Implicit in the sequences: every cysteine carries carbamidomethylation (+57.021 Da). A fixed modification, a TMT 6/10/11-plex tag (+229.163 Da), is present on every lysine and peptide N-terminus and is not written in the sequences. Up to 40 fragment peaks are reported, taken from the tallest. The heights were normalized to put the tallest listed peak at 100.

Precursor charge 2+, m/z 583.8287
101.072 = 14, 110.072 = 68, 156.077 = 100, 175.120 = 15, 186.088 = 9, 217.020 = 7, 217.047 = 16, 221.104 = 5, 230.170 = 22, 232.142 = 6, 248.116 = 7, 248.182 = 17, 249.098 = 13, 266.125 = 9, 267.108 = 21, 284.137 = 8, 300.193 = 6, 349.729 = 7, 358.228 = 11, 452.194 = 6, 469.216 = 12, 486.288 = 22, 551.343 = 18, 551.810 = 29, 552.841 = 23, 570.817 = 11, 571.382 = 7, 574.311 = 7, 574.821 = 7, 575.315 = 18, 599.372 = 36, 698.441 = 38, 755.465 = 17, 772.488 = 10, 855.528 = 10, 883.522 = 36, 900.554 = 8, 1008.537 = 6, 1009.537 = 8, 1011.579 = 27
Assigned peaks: Imm-Q (101.072), Imm-H (110.072), y1 (156.077), internal-GQ (186.088), tag ion (230.170), y2-H2O (266.125), y2-NH3 (267.108), y2 (284.137), b1 (358.228), y4-NH3 (452.194), y4 (469.216), b2 (486.288), a3 (571.382), prec-H2O^2 (574.821), prec-NH3^2 (575.315), b3 (599.372), b4 (698.441), b5 (755.465), a6 (855.528), b6 (883.522), b7 (1011.579)
Candidate sequences:
  QQLVGQQH: very strong
Modifications: only the fixed ones; Precursor mass error: +1.9 ppm; Matched intensity: 69%; Bonds covered: 7 of 7; From protein: Nucleolar protein 1 (Nop2, D4ACW1); Location: 619-626; Protein's organism: Rattus norvegicus

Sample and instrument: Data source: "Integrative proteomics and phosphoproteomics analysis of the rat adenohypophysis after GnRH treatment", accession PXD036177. The sample is from Rattus norvegicus. The sample: material: adenohypophysis; multiplexed conditions: negative control and GnRH (gonadorelin) treated. Enzyme: trypsin. Instrument used: Q Exactive HF. Fragmentation used: HCD.